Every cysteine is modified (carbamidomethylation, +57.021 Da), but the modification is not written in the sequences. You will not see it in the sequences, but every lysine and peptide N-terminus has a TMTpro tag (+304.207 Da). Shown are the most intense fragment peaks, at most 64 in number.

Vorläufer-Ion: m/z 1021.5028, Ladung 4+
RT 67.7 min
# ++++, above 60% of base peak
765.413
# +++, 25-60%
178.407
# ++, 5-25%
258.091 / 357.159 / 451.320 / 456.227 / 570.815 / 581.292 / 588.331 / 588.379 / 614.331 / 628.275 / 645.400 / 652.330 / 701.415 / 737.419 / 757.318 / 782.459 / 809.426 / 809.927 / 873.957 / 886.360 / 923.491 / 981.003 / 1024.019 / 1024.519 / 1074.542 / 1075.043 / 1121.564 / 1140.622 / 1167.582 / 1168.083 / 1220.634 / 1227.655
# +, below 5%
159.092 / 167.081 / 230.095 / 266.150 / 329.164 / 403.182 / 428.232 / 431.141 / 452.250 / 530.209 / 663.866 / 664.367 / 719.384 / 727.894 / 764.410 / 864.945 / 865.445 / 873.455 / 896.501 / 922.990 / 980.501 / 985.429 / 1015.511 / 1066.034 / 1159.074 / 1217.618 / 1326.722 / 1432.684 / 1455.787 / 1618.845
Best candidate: M[+15.9949]EAIPCVVGDEEVWTSDVQYQVSPFNHGHK (99%)
Modified residues: oxidation on M1
Precursor error: +0.5 ppm
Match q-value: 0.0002
Source protein: Delta-1-pyrroline-5-carboxylate dehydrogenase, mitochondrial (ALDH4A1, P30038)
Protein positions: 61-90
Residues the ladder does not order: P5-V7, G9-V13, P24-F25
Fragment annotation: [(159.092, "imm(W)"), (230.095, "int. PC-28"), (258.091, "int. PC"), (357.159, "int. PCV"), (403.182, "int. TSDV"), (431.141, "int. GDEE"), (451.320, "y(1)"), (452.250, "b(1)"), (456.227, "int. PCVV"), (570.815, "y(7)^2"), (581.292, "b(2)"), (588.331, "b(3)-64"), (588.379, "y(2)"), (614.331, "y(8)^2"), (628.275, "int. PCVVGD"), (645.400, "y(3)"), (652.330, "b(3)"), (663.866, "y(9)^2"), (664.367, "y(9)^2 isotope"), (701.415, "b(4)-64"), (719.384, "y(10)-17^2"), (727.894, "y(10)^2"), (737.419, "a(4)"), (765.413, "b(4)"), (782.459, "y(4)"), (809.426, "y(11)^2"), (809.927, "y(11)^2 isotope"), (864.945, "y(12)-17^2"), (865.445, "y(12)-17^2 isotope"), (873.455, "y(12)^2"), (873.957, "y(12)^2 isotope"), (896.501, "y(5)"), (922.990, "y(13)^2"), (923.491, "y(13)^2 isotope"), (980.501, "y(14)^2"), (981.003, "y(14)^2 isotope"), (1015.511, "y(15)-17^2"), (1024.019, "y(15)^2"), (1024.519, "y(15)^2 isotope"), (1066.034, "y(16)-17^2"), (1074.542, "y(16)^2"), (1075.043, "y(16)^2 isotope"), (1121.564, "b(7)"), (1140.622, "y(7)"), (1159.074, "y(17)-17^2"), (1167.582, "y(17)^2"), (1168.083, "y(17)^2 isotope"), (1220.634, "b(8)"), (1227.655, "y(8)"), (1326.722, "y(9)")]

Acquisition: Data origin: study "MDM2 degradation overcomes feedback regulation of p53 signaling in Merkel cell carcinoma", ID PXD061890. The sample under study is from Homo sapiens. Digestion protease: trypsin. The spectra come from Orbitrap Fusion Lumos, and fragmentation was by HCD.